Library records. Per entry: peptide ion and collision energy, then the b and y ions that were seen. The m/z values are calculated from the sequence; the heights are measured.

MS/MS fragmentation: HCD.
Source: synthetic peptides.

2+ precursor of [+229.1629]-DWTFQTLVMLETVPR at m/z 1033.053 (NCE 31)
175.119 8 y1
272.172 43 y2
345.197 100 b1
371.240 10 y3
472.288 44 y4
531.276 41 b2
601.330 11 y5
632.324 42 b3
714.414 12 y6
779.393 22 b4
845.455 22 y7
907.451 24 b5
944.523 18 y8
1008.499 19 b6
1057.607 15 y9
1121.583 16 b7
1158.655 14 y10
1220.651 16 b8
1286.714 12 y11
1351.692 5 b9
1433.782 8 y12
1464.776 3 b10
1534.830 6 y13
1593.818 2 b11
1720.909 3 y14

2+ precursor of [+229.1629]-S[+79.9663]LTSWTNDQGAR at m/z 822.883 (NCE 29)
175.119 28 y1
246.156 2 y2
303.178 6 y3
397.169 23 b1
431.236 100 y4
546.263 6 y5
611.300 3 b3
660.306 6 y6
761.354 11 y7
947.433 11 y8
1034.465 14 y9
1135.513 18 y10
1214.529 5 b8
1248.597 11 y11

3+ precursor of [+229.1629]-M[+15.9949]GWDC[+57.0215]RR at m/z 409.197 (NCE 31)
175.119 7 y1
246.129 100 y3++
303.642 1 y4++
377.206 1 b1
425.193 9 y6++
434.227 2 b2
735.333 4 b4

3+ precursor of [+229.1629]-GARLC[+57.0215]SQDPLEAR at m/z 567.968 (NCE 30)
175.119 8 y1
246.156 28 y2
559.285 100 b8++
585.336 48 y5
664.353 8 b10++
728.874 32 b11++
764.393 4 b12++